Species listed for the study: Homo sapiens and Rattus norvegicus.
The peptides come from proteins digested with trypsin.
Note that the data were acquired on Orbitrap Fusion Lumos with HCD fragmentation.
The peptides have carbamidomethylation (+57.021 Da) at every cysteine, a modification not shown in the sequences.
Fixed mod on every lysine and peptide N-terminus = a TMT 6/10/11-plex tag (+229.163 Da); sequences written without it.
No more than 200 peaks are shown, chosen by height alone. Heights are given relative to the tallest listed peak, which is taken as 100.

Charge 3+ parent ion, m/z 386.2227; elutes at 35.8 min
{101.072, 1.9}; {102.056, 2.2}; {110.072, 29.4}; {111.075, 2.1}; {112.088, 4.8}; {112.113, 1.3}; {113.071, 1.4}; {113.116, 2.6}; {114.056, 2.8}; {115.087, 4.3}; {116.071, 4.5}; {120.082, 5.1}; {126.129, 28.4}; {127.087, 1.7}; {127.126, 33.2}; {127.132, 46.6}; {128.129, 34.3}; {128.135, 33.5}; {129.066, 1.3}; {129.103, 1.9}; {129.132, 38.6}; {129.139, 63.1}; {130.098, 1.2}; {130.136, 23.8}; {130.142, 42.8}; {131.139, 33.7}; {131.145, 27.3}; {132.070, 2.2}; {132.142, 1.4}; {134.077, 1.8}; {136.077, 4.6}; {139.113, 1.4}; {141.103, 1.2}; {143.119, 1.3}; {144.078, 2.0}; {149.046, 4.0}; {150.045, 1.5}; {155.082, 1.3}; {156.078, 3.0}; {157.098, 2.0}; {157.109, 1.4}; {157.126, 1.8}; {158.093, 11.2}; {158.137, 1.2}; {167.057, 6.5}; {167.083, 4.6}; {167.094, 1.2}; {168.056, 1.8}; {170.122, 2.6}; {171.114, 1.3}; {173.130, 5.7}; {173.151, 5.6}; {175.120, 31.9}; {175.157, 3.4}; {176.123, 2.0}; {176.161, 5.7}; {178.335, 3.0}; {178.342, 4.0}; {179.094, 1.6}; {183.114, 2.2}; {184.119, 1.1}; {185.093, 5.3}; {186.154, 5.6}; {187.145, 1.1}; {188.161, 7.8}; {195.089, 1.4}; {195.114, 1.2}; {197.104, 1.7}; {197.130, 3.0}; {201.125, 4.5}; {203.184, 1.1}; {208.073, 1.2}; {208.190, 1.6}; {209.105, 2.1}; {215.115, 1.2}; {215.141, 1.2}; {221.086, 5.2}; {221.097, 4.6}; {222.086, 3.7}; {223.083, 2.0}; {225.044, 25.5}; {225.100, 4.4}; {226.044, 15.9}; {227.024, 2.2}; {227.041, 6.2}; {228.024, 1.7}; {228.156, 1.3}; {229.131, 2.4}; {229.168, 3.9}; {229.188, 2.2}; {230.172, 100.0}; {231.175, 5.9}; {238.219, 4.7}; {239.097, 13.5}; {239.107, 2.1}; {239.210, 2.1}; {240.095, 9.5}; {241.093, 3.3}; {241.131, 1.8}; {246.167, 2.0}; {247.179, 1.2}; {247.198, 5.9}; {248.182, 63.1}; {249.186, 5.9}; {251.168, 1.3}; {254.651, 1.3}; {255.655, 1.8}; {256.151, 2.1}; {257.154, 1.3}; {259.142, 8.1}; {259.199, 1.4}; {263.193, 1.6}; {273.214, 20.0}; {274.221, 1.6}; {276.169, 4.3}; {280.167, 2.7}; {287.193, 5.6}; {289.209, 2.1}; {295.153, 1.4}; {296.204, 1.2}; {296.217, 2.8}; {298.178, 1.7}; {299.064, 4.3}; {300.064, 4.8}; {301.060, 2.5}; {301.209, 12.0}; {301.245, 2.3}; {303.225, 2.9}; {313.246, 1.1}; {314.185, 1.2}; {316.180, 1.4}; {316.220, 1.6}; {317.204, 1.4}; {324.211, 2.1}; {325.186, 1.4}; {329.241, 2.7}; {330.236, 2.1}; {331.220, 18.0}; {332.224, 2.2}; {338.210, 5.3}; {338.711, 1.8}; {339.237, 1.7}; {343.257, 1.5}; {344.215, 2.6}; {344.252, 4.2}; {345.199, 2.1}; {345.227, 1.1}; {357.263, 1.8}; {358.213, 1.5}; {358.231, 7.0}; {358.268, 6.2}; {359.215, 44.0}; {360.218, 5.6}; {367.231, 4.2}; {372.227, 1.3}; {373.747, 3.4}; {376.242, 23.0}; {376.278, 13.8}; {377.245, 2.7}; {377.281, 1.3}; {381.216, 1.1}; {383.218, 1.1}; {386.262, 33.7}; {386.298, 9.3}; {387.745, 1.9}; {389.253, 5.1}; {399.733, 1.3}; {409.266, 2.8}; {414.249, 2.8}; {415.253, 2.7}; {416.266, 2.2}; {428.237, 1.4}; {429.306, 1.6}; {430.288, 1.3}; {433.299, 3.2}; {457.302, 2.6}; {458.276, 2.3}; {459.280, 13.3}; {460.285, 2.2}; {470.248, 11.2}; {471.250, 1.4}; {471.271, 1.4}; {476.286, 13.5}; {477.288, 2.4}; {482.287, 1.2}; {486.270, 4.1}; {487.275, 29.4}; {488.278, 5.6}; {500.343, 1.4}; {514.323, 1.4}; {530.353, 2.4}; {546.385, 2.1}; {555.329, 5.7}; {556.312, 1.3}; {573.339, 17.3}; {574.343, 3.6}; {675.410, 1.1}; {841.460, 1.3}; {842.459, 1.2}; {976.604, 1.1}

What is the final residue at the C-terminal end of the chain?
R = arginine.

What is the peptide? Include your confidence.
#1 EQPPSLTR [0.99]

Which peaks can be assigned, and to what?
230.172	intact tag
129.139	tag reporter
127.132	tag reporter
359.215	b1
130.142	tag reporter
129.132	tag reporter
128.129	tag reporter
131.139	tag reporter
128.135	tag reporter
127.126	tag reporter
175.120	y1
487.275	b2
126.129	tag reporter
131.145	tag reporter
130.136	tag reporter
331.220	a1
573.339	y5
476.286	y4
459.280	a2
470.248	b2-NH3
158.093	y1-NH3
259.142	y2-NH3
231.175	intact tag iso1
555.329	y5-H2O
360.218	b1 iso1
488.278	b2 iso1
389.253	y3
112.088	R-NH3 immonium
276.169	y2
574.343	y5 iso1
280.167	int(PSL-H2O)
477.288	y4 iso1
458.276	y4-H2O
460.285	a2 iso1
102.056	E immonium
332.224	a1 iso1
176.123	y1 iso1
101.072	Q immonium
298.178	int(PSL)
157.109	y1-H2O
132.142	tag reporter iso1
471.250	b2-NH3 iso1
556.312	y5-NH3
399.733	y7++
372.227	y3-NH3

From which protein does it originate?
Coagulation factor XII (F12, P00748, Homo sapiens), residues 346 to 353.